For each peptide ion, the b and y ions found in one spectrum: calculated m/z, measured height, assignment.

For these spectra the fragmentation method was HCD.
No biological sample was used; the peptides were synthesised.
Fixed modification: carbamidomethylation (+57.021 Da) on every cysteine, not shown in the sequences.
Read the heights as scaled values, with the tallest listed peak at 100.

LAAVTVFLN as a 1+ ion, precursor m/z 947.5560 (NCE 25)
133.061	1	y1
246.145	14	y2
256.166	13	b3
355.234	25	b4
393.213	22	y3
456.282	66	b5
492.282	17	y4
555.350	97	b6
593.329	31	y5
692.398	8	y6
702.419	100	b7
763.435	6	y7
815.503	60	b8

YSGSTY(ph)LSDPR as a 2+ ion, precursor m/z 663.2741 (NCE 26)
175.119	4	y1
251.103	12	b2
272.172	100	y2
387.199	3	y3
474.231	4	y4
581.742	10	y10++
587.315	9	y5
830.344	10	y6
931.392	14	y7
1054.376	26	b9
1075.446	16	y9
1162.478	8	y10

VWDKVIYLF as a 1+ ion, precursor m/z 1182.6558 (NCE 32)
286.155	27	b2
401.182	37	b3
529.277	42	b4
628.345	100	b5
741.429	47	b6
904.493	28	b7
1017.577	12	b8

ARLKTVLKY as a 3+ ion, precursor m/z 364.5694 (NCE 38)
182.081	32	y1
228.146	100	b2
235.166	1	b4++
285.690	20	b5++
310.176	63	y2
335.224	3	b6++
341.230	15	b3
423.260	15	y3
469.325	73	b4
522.329	6	y4
570.372	11	b5
669.441	15	b6
782.525	6	b7

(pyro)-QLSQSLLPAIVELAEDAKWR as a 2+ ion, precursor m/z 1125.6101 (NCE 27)
175.119	8	y1
225.123	1	b2
312.155	7	b3
361.198	12	y2
440.214	73	b4
489.293	6	y3
527.246	79	b5
560.330	23	y4
640.330	50	b6
665.362	1	y11++
675.357	8	y5
749.407	38	y13++
753.414	41	b7
804.400	9	y6
805.949	12	y14++
850.467	2	b8
862.491	1	y15++
875.437	14	y7
921.504	3	b9
988.521	9	y8
1034.588	2	b10
1117.564	23	y9
1216.632	19	y10
1329.716	8	y11
1400.753	4	y12
1497.806	100	y13
1610.890	10	y14
1723.974	1	y15

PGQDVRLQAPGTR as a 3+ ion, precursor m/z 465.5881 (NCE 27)
155.081	7	b2
175.119	3	y1
215.624	2	y4++
283.140	4	b3
327.172	2	b6++
398.167	14	b4
430.241	8	y4
447.743	3	b8++
449.764	3	y8++
483.262	3	b9++
499.299	54	y9++
501.278	3	y5
556.812	17	y10++
620.841	26	y11++
629.337	1	y6
649.352	100	y12++
742.421	1	y7

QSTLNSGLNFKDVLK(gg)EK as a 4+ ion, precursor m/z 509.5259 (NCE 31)
147.113	16	y1
216.098	18	b2
259.650	2	y3++
276.155	21	y2
316.192	6	y4++
317.146	15	b3
365.727	2	y5++
430.230	16	b4
449.926	2	y10+++
487.287	18	y7++
497.944	4	y12+++
518.293	84	y3
544.273	15	b5
560.822	30	y8++
617.843	100	y9++
630.330	2	b16+++
631.377	36	y4
674.385	40	y10++
688.326	8	b7
702.896	58	y11++
730.446	12	y5
746.412	54	y12++
803.433	14	y13++
845.473	29	y6
859.975	2	y14++
973.568	10	y7
1120.636	4	y8
1234.679	2	y9